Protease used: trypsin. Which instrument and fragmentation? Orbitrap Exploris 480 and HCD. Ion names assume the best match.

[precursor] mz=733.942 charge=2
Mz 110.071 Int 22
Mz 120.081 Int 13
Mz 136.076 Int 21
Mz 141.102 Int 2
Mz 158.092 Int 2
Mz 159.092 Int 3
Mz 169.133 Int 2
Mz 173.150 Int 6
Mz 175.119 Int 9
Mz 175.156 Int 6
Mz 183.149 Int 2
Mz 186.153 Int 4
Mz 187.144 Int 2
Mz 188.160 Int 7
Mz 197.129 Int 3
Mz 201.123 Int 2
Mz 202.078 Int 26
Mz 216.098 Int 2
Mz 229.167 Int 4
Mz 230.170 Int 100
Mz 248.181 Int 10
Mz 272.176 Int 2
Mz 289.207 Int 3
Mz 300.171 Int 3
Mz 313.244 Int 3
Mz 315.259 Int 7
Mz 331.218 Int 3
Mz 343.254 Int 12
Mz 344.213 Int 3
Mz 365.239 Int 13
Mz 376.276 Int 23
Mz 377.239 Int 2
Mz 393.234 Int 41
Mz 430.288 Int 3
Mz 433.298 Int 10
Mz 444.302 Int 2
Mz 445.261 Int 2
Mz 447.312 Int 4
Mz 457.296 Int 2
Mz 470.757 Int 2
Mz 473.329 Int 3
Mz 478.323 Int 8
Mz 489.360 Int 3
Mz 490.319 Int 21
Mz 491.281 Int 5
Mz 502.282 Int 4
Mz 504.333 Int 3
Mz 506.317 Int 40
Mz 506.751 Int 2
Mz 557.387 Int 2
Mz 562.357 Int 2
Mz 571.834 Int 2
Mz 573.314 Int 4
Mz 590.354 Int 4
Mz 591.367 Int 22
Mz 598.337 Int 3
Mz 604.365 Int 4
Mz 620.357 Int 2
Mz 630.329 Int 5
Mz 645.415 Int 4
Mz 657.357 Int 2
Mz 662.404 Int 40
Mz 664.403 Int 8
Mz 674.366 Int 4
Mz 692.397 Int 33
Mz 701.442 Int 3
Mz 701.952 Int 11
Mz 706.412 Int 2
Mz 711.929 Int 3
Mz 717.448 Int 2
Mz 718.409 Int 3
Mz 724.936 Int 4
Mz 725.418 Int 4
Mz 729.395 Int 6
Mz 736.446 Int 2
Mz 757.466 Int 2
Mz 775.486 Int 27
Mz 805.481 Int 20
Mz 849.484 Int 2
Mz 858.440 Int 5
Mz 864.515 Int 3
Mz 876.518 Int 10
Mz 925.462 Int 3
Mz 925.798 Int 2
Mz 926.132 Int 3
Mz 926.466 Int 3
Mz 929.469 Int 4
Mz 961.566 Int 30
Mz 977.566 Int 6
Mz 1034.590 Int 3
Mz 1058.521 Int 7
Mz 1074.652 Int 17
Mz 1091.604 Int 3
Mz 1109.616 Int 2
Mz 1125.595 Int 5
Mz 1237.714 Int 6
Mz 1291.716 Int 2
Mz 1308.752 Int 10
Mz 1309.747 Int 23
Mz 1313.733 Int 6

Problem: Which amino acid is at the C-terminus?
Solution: K, lysine.

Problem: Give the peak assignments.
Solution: 136.076 imm(Y); 159.092 imm(W); 216.098 internal TGG; 230.170 intact tag; 272.176 internal LW-CO; 300.171 internal LW; 365.239 a1; 376.276 y1; 393.234 b1; 433.298 y2; 478.323 a2; 490.319 y3; 506.317 b2; 591.367 y4; 662.404 y5; 664.403 a3; 692.397 b3; 724.936 p-H2O 2+; 775.486 y6; 805.481 b4; 876.518 b5; 961.566 y7; 977.566 b6; 1034.590 b7; 1074.652 y8; 1091.604 b8

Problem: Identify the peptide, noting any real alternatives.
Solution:
- [TMT6plex]-YLWIATGGK[TMT6plex] - 0.99